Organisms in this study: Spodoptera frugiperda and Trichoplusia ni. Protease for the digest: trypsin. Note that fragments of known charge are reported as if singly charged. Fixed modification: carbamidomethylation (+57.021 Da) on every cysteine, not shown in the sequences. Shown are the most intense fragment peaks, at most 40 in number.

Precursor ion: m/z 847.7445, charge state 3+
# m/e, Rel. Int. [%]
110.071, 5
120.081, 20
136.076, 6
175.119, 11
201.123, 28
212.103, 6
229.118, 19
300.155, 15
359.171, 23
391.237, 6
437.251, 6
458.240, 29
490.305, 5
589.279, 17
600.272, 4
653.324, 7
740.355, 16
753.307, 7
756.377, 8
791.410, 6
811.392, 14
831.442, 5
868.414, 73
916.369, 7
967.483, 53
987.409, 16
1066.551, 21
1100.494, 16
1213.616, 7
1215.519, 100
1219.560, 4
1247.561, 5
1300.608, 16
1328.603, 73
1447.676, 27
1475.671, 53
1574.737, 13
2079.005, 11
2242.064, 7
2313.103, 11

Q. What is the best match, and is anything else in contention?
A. DIAYHRPSCDLFVVGASSEVYR
Estimated confidence: 99%
Other possibilities: n/a

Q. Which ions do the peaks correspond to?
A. b10 = 1215.519 | y8 = 868.414 | b11 = 1328.603 | b12 = 1475.671 | y9 = 967.483 | a2 = 201.123 | a12 = 1447.676 | y10 = 1066.551 | immonium F = 120.081 | b2 = 229.118 | b9 = 1100.494 | y6 = 740.355 | a11 = 1300.608 | b3 = 300.155 | y7 = 811.392 | b13 = 1574.737 | y18 = 2079.005 | y1 = 175.119 | y20 = 2313.103 | b6 = 756.377 | y11 = 1213.616 | y19 = 2242.064 | y5 = 653.324 | y3 = 437.251 | immonium Y = 136.076 | immonium H = 110.071 | b5 = 600.272

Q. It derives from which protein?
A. Nucleolar protein 10 isoform X10 (LOC118273387, A0A9R0DMC6, Spodoptera frugiperda), residues 139 to 160.

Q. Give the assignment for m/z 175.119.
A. That's y1 at m/z 175.119, in other words the last residue (R), charge 1+.

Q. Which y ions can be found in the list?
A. y1, y3, y5, y6, y7, y8, y9, y10, y11, y18, y19 and y20.

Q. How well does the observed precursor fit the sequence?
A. -0.1 ppm, based on a calculated m/z of 847.7445.